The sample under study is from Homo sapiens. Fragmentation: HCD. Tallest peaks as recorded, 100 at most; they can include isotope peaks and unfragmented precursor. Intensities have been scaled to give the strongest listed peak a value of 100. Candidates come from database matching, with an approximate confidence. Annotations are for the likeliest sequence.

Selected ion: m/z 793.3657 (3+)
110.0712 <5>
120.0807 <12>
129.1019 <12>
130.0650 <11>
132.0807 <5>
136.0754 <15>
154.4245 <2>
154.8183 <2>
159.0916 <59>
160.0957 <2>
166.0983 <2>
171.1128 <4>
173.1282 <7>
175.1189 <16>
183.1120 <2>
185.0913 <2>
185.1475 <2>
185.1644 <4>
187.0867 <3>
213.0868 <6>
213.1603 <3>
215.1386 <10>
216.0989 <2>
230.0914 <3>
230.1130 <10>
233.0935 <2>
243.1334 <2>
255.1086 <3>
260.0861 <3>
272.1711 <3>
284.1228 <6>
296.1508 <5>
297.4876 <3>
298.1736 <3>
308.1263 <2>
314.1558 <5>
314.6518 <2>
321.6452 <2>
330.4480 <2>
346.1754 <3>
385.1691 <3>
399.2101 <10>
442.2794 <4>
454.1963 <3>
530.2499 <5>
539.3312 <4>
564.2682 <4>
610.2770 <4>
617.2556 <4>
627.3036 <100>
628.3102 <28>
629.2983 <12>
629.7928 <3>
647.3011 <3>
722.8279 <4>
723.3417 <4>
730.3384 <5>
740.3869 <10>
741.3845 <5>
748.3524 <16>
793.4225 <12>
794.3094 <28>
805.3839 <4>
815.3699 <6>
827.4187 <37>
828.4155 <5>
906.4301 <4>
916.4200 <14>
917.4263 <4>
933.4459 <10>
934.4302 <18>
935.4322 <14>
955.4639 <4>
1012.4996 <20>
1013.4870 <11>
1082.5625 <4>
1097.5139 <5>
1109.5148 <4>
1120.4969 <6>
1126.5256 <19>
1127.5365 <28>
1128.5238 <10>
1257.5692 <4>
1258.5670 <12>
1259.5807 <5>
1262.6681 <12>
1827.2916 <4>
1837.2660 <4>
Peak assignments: y1 = 175.1189, y3 = 399.2101, y4 = 530.2499, y5 = 627.3036, y5 2+ = 314.1558, y6 = 740.3869, y7 = 827.4187, y9 = 1012.4996, y10 = 1127.5365, y10 2+ = 564.2682, y11 = 1258.5670, y12 2+ = 722.8279, b4 = 385.1691, b7 = 748.3524, b8 = 934.4302, y5-NH3 = 610.2770, y10-H2O = 1109.5148, b5-H2O = 454.1963, b6-H2O = 617.2556, b7-H2O = 730.3384, b8-H2O = 916.4200, a2 = 171.1128, a8 = 906.4301, internal PD-CO = 185.0913, internal PD = 213.0868, internal QS = 216.0989, internal PDA = 284.1228, internal SLP = 298.1736, internal PDASYL = 647.3011, immonium H = 110.0712, immonium Y = 136.0754, immonium W = 159.0916, immonium W isotope = 160.0957, y5 isotope = 628.3102, y6 isotope = 741.3845, y7 isotope = 828.4155, b8-H2O isotope = 917.4263, b8 isotope = 935.4322, y11 isotope = 1259.5807
Proposed peptide: TPDASYLWWMN[+0.9840]GQSLPMSHR, probability 85%; else TPDASYLWWMNGQSLPMSHR as its M+1 isotope, probability 10%
Deamidation and a 13C precursor both add about 1 Da.
Precursor mass error: +5.6 ppm
Matched intensity: 63%
Taxon: Homo sapiens
Residues whose order the peaks leave open: T1-A4, S5-L7, G12-Q13, S18-H19